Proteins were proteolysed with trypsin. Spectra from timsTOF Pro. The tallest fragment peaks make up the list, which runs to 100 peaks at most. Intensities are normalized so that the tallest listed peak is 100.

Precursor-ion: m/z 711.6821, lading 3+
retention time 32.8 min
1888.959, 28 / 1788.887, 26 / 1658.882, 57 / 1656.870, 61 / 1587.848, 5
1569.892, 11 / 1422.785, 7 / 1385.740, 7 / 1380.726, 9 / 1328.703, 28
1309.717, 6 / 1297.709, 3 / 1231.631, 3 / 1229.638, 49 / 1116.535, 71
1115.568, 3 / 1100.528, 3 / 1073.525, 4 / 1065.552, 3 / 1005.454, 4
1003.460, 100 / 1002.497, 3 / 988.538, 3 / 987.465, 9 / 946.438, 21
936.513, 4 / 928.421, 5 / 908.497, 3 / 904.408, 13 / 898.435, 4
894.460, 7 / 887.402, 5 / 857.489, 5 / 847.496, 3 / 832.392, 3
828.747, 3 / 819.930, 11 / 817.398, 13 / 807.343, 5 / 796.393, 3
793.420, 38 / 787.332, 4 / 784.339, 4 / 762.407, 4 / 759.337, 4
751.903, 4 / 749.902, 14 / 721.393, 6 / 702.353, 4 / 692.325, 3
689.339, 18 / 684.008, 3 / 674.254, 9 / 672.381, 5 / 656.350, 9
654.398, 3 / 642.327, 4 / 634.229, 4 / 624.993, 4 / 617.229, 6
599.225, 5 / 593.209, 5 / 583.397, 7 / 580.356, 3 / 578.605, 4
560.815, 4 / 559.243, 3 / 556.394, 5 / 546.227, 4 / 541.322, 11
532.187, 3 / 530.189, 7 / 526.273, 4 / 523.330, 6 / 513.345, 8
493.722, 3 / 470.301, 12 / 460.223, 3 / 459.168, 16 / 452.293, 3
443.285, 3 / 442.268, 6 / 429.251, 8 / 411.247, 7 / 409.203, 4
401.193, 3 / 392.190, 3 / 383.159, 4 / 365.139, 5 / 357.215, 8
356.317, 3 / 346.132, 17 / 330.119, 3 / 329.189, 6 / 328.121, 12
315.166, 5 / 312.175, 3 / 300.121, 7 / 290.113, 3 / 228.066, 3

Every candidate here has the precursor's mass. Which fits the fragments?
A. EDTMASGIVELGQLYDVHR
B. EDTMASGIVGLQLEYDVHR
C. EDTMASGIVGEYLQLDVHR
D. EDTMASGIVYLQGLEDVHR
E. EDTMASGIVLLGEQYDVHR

Choose E, EDTMASGIVLLGEQYDVHR.

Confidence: 99%
Fragment annotation: y2 312.175 | int. SGIV 357.215 | y6^2 409.203 | y3 411.247 | y8-NH3^2 493.722 | y4 526.273 | b5-H2O 530.189 | b6-H2O 617.229 | y5 689.339 | y12^2 721.393 | y13^2 749.902 | b8-H2O 787.332 | y14^2 793.420 | y6 817.398 | y15-H2O^2 819.930 | y16^2 894.460 | b9 904.408 | y7-H2O 928.421 | y7 946.438 | y18^2 1002.497 | y8 1003.460 | y9 1116.535 | y10 1229.638 | y11 1328.703 | y15 1656.870 | y17 1888.959